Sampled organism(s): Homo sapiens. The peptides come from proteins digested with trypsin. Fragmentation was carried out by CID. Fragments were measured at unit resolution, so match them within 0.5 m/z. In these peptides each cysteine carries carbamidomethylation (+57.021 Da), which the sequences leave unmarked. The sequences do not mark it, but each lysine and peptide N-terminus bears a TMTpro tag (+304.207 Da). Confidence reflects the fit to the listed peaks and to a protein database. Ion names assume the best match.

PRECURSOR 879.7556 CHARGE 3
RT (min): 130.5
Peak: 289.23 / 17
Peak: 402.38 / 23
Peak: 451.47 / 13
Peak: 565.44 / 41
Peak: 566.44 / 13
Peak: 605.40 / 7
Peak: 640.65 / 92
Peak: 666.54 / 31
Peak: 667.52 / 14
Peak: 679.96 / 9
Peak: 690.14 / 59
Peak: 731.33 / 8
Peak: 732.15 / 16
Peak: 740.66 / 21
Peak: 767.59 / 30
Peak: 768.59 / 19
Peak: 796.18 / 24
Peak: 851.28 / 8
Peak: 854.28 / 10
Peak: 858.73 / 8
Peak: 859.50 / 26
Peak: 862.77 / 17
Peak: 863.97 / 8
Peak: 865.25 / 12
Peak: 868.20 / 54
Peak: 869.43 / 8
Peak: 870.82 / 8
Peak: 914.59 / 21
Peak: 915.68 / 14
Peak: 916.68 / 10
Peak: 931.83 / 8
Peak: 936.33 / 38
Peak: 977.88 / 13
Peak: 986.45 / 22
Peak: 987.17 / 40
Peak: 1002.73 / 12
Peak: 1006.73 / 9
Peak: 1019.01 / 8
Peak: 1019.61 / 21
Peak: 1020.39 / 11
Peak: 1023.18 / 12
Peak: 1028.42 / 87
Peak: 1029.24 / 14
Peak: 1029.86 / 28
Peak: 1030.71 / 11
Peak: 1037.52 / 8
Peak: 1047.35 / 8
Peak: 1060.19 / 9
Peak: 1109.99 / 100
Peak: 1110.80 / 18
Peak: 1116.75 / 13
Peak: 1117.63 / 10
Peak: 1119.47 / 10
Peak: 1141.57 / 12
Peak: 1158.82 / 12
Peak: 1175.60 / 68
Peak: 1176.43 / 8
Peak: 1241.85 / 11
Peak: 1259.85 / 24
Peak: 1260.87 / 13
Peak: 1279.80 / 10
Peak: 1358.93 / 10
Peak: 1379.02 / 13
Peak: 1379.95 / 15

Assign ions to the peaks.
289.23 y2 +NR; 402.38 y3 +I; 565.44 y4 +Y; 666.54 y5 +T; 767.59 y6 +T; 914.59 y7 +F; 1158.82 y9 +ED; 1259.85 y10 +T; 1358.93 y11 +V; 679.96 y11^2; 605.40 b3 +NAD; 1002.73 b6 +YFS; 1116.75 b7 +N; 1279.80 b8 +Y; 640.65 b8^2; 690.14 b9^2 +V; 740.66 b10^2 +T; 862.77 b12^2 +ED; 936.33 b13^2 +F; 796.18 b11-H2O^2; 1028.42 b15-H2O^2; 1109.99 y18^2 or b16-H2O^2; 566.44 y4 isotope; 667.52 y5 isotope; 1117.63 b7 isotope; 1260.87 y10 isotope

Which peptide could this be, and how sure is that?
NADYFSNYVTEDFTTYINR, probability 0.99